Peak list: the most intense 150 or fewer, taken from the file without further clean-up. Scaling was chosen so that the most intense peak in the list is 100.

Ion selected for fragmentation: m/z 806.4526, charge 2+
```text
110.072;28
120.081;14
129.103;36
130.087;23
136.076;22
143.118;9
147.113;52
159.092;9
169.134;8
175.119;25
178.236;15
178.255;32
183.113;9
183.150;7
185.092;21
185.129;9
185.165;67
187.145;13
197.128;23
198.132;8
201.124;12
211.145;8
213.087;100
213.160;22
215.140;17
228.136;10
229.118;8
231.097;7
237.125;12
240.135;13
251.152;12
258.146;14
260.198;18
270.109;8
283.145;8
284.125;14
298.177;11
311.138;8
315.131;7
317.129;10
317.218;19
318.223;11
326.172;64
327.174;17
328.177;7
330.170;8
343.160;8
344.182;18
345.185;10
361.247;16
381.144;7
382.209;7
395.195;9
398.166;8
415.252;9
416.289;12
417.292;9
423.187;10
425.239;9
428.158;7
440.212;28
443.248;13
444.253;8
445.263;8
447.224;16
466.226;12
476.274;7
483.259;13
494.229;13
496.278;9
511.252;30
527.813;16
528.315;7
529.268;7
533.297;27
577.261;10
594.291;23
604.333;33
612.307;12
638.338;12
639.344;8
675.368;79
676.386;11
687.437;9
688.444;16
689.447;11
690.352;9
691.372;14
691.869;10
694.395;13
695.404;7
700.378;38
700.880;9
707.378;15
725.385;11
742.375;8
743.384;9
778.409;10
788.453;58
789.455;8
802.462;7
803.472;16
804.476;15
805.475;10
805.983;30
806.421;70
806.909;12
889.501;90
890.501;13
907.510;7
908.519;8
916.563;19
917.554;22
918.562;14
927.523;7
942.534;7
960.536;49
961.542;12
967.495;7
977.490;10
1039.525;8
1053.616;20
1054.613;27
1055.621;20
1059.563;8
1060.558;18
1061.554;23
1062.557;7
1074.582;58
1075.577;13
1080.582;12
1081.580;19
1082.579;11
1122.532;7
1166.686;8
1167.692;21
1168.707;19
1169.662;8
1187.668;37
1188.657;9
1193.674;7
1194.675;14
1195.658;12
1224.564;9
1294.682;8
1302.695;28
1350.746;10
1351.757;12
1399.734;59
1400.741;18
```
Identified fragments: 147.113: y1 | 260.198: y2 | 361.247: y3 | 476.274: y4 | 533.297: y5 | 604.333: y6 | 675.368: y7 | 788.453: y8 | 889.501: y9 | 960.536: y10 | 1074.582: y11 | 1187.668: y12 | 1302.695: y13 | 1399.734: y14 | 700.378: y14 2+ | 213.160: b2 | 425.239: b4 | 129.103: y1-H2O | 130.087: y1-NH3 | 942.534: y10-H2O | 1169.662: y12-H2O | 691.372: y14-H2O 2+ | 185.165: a2 | 315.131: internal AAGD | 326.172: internal IPD | 330.170: internal DTI | 343.160: internal DLN | 440.212: internal PDLN | 511.252: internal PDLNA | 327.174: internal IPD 13C | 328.177: internal IPD 13C2 | 691.869: y14-H2O 2+ 13C | 700.880: y14 2+ 13C | 789.455: y8 13C | 890.501: y9 13C | 961.542: y10 13C | 1075.577: y11 13C | 1400.741: y14 13C
Peptide call: VIPDLNATIAAGDTIK (0.99)
Mods: none | Formula: C71H122N18O24 | Precursor mass error: +1.7 ppm | Share of listed intensity explained: 41% | Bonds covered: 14 of 15

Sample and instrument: Taxon: Moorella thermoacetica ATCC 39073. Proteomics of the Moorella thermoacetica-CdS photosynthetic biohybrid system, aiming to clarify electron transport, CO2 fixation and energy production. Recorded for this sample: strain: ATCC 39073. The digestion used trypsin. Setup: Orbitrap Fusion Lumos, HCD.